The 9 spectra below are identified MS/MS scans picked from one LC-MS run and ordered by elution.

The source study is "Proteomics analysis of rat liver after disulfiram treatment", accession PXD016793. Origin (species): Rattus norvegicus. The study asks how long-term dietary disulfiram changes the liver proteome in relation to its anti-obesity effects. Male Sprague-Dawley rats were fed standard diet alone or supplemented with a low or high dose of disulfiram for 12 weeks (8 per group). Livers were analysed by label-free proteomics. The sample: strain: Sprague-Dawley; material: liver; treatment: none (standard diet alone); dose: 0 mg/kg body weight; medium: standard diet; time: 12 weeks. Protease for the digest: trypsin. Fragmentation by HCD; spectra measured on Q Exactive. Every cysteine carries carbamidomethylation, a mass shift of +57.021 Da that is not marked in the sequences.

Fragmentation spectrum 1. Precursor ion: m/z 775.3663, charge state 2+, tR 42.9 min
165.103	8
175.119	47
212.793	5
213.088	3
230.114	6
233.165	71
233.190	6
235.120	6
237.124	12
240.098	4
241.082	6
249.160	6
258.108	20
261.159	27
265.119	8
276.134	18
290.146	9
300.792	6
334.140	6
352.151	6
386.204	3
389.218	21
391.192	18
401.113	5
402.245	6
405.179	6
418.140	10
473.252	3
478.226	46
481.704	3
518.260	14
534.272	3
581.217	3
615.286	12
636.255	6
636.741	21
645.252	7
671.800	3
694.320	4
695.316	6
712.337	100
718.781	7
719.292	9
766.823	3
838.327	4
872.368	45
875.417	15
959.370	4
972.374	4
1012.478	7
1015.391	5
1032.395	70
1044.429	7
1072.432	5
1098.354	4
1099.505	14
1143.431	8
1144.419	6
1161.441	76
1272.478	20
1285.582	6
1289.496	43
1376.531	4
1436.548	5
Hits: {"TYSVSHTQEDLNR": "90%"}
Molecular formula: C64H100N20O25
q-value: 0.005
Annotation: 175.119 (y1), 402.245 (y3), 875.417 (y7), 1012.478 (y8), 1099.505 (y9), 265.119 (b2), 352.151 (b3), 334.140 (b3-H2O), 237.124 (a2)

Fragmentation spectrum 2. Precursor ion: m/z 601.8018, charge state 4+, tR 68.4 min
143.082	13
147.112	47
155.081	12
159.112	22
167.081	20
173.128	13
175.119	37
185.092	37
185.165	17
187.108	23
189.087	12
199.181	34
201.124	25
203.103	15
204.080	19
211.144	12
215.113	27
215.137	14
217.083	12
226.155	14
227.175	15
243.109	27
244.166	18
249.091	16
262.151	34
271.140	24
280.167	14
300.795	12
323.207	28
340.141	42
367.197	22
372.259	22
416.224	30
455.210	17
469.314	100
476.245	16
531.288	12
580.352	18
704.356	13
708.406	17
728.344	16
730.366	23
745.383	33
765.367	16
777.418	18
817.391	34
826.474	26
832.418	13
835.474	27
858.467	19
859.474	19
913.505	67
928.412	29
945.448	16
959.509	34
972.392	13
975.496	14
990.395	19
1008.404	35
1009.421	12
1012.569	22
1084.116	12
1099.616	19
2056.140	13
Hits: {"M[+15.9949]ETTHSFGTPSISVSTQQPPKK": "90%"}
Molecular formula: C103H166N28O36S
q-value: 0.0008
Source protein: Lipoma-preferred partner homolog (Lpp, Q5XI07)
Position in protein: 23-44
Annotation: 147.112 (y1), 372.259 (y3), 469.314 (y4), 826.474 (y7), 913.505 (y8), 1012.569 (y9), 1099.616 (y10), 1008.404 (b9), 708.406 (y6-NH3), 990.395 (b9-H2O), 249.091 (a2), 323.207 (PPK internal)

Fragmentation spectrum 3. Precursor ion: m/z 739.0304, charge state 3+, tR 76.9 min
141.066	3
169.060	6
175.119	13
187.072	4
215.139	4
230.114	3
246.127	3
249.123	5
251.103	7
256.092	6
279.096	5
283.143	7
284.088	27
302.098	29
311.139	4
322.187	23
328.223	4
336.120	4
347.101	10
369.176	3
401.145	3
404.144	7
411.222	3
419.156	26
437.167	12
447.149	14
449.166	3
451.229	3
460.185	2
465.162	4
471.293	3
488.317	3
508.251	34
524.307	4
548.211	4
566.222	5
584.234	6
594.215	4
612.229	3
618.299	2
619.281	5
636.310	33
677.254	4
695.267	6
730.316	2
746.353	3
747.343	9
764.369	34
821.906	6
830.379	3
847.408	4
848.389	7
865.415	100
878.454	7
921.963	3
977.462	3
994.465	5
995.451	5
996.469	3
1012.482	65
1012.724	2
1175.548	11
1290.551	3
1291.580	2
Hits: {"ADCIINANKDDRPEDLSLR": "90%"}
Molecular formula: C90H151N29O34S
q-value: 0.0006
Source protein: Afamin (Afm, P36953)
Position in protein: 311-329
Annotation: 175.119 (y1), 488.317 (y4), 821.906 (y14^2+), 878.454 (y15^2+), 187.072 (b2), 347.101 (b3), 460.185 (b4), 471.293 (y4-NH3), 169.060 (b2-H2O), 1012.482 (b18-NH3^2+)
Probably mixed in: EGDYFTQQGEFR (2+), giving 302.098 (b3), 322.187 (y2), 451.229 (y3), 465.162 (b4), 508.251 (y4), 612.229 (b5), 636.310 (y5), 764.369 (y6), 865.415 (y7), 1175.548 (y9)

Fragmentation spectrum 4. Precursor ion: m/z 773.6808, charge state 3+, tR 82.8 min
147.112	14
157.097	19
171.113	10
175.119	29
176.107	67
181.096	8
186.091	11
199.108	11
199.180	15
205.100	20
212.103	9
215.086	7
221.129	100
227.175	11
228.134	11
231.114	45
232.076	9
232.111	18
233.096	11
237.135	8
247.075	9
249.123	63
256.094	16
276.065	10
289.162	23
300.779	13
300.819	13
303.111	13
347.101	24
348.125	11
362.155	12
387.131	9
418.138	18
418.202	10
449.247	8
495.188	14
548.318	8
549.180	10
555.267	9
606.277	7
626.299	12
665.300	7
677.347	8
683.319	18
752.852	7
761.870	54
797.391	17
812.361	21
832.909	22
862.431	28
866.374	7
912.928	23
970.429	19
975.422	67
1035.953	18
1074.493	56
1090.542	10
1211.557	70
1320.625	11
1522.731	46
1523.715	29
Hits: {"FTMDCAAPTIHVYEQHENR": "99%"}
Molecular formula: C99H147N29O32S2
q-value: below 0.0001
Source protein: ER membrane protein complex subunit 8 (Emc8, Q5FVL2)
Position in protein: 129-147
Annotation: 175.119 (y1), 289.162 (y2), 418.202 (y3), 555.267 (y4), 683.319 (y5), 812.361 (y6), 975.422 (y7), 1074.493 (y8), 1211.557 (y9), 606.277 (y9^2+), 1522.731 (y12), 761.870 (y12^2+), 797.391 (y13^2+), 832.909 (y14^2+), 912.928 (y15^2+), 970.429 (y16^2+), 1035.953 (y17^2+), 249.123 (b2), 495.188 (b4), 665.300 (y5-H2O), 231.114 (b2-H2O), 362.155 (b3-H2O), 221.129 (a2), 171.113 (PT-CO internal), 181.096 (PT-H2O internal), 199.108 (PT internal), 205.100 (TM-CO internal), 232.076 (CA internal), 233.096 (TM internal), 237.135 (HV internal), 247.075 (MD internal), 276.065 (DC internal), 303.111 (CAA internal), 347.101 (DCA internal), 418.138 (DCAA internal), 449.247 (PTIH internal), 548.318 (PTIHV internal)

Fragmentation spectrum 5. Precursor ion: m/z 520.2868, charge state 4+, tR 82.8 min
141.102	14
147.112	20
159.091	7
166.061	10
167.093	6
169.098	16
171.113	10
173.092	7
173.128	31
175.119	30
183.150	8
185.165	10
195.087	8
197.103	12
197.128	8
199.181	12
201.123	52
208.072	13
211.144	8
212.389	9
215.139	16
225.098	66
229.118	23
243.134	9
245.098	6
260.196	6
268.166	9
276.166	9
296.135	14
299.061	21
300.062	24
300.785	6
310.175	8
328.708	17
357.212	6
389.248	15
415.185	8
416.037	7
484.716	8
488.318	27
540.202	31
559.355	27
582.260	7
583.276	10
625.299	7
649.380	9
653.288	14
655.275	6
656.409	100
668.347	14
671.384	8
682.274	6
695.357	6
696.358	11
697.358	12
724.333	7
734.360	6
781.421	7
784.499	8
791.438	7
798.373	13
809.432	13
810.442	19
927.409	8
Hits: {"SHAEDLKDLEGVKPAVLTR": "99%"}
Molecular formula: C90H152N26O30
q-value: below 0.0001
Annotation: 175.119 (y1), 276.166 (y2), 389.248 (y3), 488.318 (y4), 559.355 (y5), 656.409 (y6), 328.708 (y6^2+), 784.499 (y7), 357.212 (y10^3+), 649.380 (y12^2+), 225.098 (b2), 296.135 (b3), 540.202 (b5), 653.288 (b6), 197.103 (a2), 141.102 (PA-CO internal), 169.098 (PA internal), 171.113 (AV internal), 197.128 (LT-H2O internal), 201.123 (DL-CO internal), 215.139 (LT internal), 229.118 (DL internal), 243.134 (LE internal), 268.166 (PAV internal), 415.185 (DLEG internal)

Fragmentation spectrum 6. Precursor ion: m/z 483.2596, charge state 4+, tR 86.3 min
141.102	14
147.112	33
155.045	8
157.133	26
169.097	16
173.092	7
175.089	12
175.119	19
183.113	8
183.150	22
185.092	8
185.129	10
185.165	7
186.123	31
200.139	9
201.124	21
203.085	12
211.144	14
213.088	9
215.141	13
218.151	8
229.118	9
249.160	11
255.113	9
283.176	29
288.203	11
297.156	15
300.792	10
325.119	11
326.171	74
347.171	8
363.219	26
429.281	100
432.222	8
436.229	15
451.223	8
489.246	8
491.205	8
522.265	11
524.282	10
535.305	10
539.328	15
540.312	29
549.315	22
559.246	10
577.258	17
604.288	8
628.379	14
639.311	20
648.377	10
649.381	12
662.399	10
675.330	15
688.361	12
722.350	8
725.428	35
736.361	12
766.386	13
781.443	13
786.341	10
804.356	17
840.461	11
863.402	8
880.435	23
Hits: {"NPFAHLAEPLDPAQPGKK": "90%"}
Molecular formula: C88H136N24O25
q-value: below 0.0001
Source protein: Cytoplasmic aconitate hydratase (Aco1, Q63270)
Position in protein: 3-20
Annotation: 147.112 (y1), 429.281 (y4), 215.141 (y4^2+), 628.379 (y6), 725.428 (y7), 363.219 (y7^2+), 840.461 (y8), 880.435 (b8), 489.246 (b9^2+), 540.312 (y5-NH3), 863.402 (b8-NH3), 283.176 (PGK internal), 297.156 (PAQ internal), 326.171 (PLD internal)

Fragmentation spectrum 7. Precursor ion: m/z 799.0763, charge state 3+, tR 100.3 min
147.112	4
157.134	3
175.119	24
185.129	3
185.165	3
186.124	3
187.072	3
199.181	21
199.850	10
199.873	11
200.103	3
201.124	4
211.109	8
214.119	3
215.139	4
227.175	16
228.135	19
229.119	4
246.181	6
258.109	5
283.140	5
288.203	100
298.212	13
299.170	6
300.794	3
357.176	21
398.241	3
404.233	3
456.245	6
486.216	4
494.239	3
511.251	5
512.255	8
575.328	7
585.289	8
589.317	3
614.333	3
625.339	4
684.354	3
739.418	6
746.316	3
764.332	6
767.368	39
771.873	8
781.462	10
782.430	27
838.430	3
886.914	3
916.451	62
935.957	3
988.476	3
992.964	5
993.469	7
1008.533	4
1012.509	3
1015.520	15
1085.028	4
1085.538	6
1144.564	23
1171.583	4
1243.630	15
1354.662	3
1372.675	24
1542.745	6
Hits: {"IIAINVNDPEAEKFHDIDDVK": "90%"}
Molecular formula: C106H167N27O36
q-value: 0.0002
Source protein: inorganic diphosphatase (Ppa2, D4A830)
Position in protein: 199-219
Annotation: 147.112 (y1), 246.181 (y2), 589.317 (y5), 988.476 (y8), 1542.745 (y13), 771.873 (y13^2+), 992.964 (y17^2+), 1085.028 (y19^2+), 227.175 (b2), 298.212 (b3), 199.181 (a2), 993.469 (y17^2+ 13C), 1085.538 (y19^2+ 13C)

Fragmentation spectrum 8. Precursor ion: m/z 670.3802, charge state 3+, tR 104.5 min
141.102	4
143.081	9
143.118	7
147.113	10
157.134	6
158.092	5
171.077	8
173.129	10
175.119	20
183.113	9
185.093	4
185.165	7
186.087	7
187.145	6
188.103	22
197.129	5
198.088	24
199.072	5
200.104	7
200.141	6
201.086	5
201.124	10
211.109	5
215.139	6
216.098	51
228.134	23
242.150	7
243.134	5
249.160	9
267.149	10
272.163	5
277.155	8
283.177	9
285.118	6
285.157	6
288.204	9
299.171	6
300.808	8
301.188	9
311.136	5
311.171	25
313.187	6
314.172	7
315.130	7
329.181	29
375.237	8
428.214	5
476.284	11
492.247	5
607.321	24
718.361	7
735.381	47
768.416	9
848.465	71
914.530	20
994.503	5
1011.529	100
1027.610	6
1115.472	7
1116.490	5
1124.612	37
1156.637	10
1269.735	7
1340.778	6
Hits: {"INAEIQALELPQKTEALK": "90%"}
Molecular formula: C89H153N23O29
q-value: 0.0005
Source protein: Apolipoprotein B-100 (Apob, Q7TMA5)
Position in protein: 2417-2434
Annotation: 147.113 (y1), 914.530 (y8), 1027.610 (y9), 1269.735 (y11), 1340.778 (y12), 228.134 (b2), 299.171 (b3), 428.214 (b4), 272.163 (y5-H2O^2+), 211.109 (b2-NH3), 200.141 (a2)

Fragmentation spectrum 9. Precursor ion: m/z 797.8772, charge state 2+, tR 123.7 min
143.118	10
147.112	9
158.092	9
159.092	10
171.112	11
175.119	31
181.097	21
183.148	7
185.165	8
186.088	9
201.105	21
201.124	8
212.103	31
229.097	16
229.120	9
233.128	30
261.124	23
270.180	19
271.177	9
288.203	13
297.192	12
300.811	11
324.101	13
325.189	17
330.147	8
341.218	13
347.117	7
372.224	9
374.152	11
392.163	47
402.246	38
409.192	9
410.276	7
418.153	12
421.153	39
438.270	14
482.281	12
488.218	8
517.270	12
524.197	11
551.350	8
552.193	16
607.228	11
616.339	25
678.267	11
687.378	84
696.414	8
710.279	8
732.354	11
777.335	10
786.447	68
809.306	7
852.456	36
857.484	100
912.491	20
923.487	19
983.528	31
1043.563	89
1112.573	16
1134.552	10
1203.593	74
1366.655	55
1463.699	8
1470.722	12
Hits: {"MPYCWAVAVDNLR": "99%"}
Molecular formula: C71H107N19O19S2
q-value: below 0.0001
Source protein: NAD kinase 2, mitochondrial (Nadk2, A0A096MKG5)
Position in protein: 281-293
Annotation: 175.119 (y1), 288.203 (y2), 402.246 (y3), 517.270 (y4), 616.339 (y5), 687.378 (y6), 786.447 (y7), 857.484 (y8), 1043.563 (y9), 1203.593 (y10), 1366.655 (y11), 1463.699 (y12), 732.354 (y12^2+), 229.097 (b2), 392.163 (b3), 552.193 (b4), 809.306 (b6), 158.092 (y1-NH3), 271.177 (y2-NH3), 374.152 (b3-H2O), 201.105 (a2), 524.197 (a4), 143.118 (AV-CO internal), 171.112 (AV internal), 233.128 (PY-CO internal), 261.124 (PY internal), 270.180 (VAV internal), 324.101 (YC internal), 341.218 (AVAV internal), 347.117 (CW internal), 418.153 (CWA internal), 421.153 (PYC internal), 607.228 (PYCW internal), 678.267 (PYCWA internal), 777.335 (PYCWAV internal), 159.092 (imm. W)